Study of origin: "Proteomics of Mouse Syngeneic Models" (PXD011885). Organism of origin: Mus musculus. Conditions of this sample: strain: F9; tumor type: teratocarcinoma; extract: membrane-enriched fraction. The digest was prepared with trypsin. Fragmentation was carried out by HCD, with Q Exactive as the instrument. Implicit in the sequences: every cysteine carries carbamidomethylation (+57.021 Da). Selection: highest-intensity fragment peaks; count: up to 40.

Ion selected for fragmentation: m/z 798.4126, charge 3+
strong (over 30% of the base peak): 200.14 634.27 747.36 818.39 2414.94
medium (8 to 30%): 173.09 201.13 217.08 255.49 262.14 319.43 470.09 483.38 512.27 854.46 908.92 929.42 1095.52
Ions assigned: 262.14 -> y2 +DK | 634.27 -> y5 +DQE | 747.36 -> y6 +I | 818.39 -> y7 +A | 173.09 -> b2 +TA | 929.42 -> y8-NH3 | 854.46 -> b9-H2O | 201.13 -> int(TV) | 217.08 -> int(SE)
Interpretation: TALGVSELTVTDLFQAIDQEDK
Match probability: 60%